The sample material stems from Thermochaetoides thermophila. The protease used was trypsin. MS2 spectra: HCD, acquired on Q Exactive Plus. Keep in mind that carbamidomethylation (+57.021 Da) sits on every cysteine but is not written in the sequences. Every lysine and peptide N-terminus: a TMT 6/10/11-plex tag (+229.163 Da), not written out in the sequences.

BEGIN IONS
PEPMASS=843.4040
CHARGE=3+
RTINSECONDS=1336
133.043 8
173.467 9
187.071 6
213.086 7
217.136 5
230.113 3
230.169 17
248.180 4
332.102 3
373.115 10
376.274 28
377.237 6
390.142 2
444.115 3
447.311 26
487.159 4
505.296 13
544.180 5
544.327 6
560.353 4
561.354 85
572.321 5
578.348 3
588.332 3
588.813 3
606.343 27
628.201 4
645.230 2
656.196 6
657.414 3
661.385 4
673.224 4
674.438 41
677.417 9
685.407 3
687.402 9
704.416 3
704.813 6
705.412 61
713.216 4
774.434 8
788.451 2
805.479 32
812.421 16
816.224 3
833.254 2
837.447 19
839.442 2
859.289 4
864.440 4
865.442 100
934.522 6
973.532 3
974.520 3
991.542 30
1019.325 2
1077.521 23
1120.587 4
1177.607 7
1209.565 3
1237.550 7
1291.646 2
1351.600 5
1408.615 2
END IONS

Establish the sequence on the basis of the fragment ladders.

Precursor: m/z 843.4040; charge: 3+; neutral mass: 2527.190 Da.

The y series goes from the C-terminus, and its starting value is water plus a proton (19.018):
y1 376.274: +357.256 = K(+229.16)
y2 447.311: +71.037 = A
y3 561.354: +114.043 = N
y4 674.438: +113.084 = L/I
y5 805.479: +131.041 = M
y6 934.522: +129.043 = E
y7 991.542: +57.020 = G
y8 1120.587: +129.045 = E
y9 1177.607: +57.020 = G
y10 1291.646: +114.039 = N
Last y ion to whole peptide (MH+): 1236.55 = a gap that this step does not resolve

b series, read from the N-terminus, beginning at a proton (1.007):
b1 377.237: +376.230 = F with the terminal +229.16
b2 505.296: +128.059 = Q
b3 606.343: +101.047 = T
b4 705.412: +99.069 = V
b5 865.442: +160.030 = C(+57.02)
b7 1077.521: +212.079 = perhaps D + P (order unknown)
b8 1237.550: +160.029 = C(+57.02)
b9 1351.600: +114.050 = N
b10 1408.615: +57.015 = G

These steps get as far as FQTVC{212.079}CNGEGEMLNAK, leaving the gaps open. Leu and Ile weigh the same, so both are written L.

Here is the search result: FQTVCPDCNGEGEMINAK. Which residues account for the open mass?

PD accounts for the 212.079 gap (calc. 212.080).
The whole peptide comes to 2527.191 Da, against 2527.190 measured.

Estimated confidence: 99%
Peak annotations: y1 = 376.274; y2 = 447.311; y3 = 561.354; y4 = 674.438; y5 = 805.479; y6 = 934.522; y7 = 991.542; y8 = 1120.587; y9 = 1177.607; y10 = 1291.646; b1 = 377.237; b2 = 505.296; b3 = 606.343; b4 = 705.412; b5 = 865.442; b7 = 1077.521; b8 = 1237.550; b9 = 1351.600; b10 = 1408.615; y3-NH3 = 544.327; y4-NH3 = 657.414; y5-NH3 = 788.451; y7-H2O = 973.532; y7-NH3 = 974.520; b3-H2O = 588.332; b4-H2O = 687.402; a3 = 578.348; a4 = 677.417; a5 = 837.447; internal GE = 187.071; internal PD = 213.086; internal QT = 230.113; internal CNG = 332.102; internal CPD = 373.115; internal PDCN = 487.159; internal PDCNG = 544.180; internal PDCNGE = 673.224; C(cam) immonium = 133.043; intact tag = 230.169